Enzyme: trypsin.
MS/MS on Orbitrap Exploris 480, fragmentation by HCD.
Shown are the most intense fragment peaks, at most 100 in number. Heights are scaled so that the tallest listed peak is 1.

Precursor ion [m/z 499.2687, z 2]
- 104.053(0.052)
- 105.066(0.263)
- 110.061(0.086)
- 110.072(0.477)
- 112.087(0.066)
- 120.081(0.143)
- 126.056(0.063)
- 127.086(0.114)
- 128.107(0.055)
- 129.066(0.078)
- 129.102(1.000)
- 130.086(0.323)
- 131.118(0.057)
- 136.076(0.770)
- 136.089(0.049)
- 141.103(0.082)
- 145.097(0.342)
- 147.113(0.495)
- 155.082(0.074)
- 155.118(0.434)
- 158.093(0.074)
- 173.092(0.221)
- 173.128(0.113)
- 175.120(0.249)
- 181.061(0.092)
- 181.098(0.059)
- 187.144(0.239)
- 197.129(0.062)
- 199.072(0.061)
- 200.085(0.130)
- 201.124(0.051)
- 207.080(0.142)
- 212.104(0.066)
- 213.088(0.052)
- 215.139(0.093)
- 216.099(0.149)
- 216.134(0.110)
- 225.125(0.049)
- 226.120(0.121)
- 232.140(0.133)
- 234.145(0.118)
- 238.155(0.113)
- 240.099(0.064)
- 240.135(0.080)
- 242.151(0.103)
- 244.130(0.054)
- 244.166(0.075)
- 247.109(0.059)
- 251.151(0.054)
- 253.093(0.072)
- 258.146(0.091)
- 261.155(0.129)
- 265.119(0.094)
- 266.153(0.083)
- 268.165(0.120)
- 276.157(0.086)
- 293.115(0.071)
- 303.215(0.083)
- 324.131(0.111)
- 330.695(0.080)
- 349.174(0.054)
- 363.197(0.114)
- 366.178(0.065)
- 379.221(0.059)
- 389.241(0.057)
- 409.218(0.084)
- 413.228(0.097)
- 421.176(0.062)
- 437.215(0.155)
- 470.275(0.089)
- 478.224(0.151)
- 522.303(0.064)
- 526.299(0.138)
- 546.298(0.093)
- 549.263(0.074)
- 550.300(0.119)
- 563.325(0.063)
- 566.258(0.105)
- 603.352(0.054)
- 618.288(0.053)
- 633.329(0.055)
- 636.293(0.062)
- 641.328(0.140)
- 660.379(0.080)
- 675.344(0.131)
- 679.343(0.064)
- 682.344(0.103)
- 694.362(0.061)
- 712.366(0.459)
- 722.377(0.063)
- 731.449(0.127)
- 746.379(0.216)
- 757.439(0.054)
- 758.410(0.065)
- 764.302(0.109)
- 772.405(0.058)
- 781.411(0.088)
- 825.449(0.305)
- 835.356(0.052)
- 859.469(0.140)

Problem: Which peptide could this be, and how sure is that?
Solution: ATLADHIEK (prob. 99%)

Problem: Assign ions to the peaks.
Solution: imm H (110.072), y1-H2O (129.102), y1-NH3 (130.086), a2 (145.097), y1 (147.113), b2-H2O (155.082), b2 (173.092), y2-H2O (258.146), b3-H2O (268.165), y2 (276.157), ADH internal (324.131), DHI internal (366.178), y3 (389.241), y7 2+ (413.228), LADH internal (437.215), y4 (526.299), y5 (641.328), y6 (712.366), y7 (825.449)

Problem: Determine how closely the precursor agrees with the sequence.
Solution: That is an error of -1.2 ppm, since the calculated m/z is 499.2693.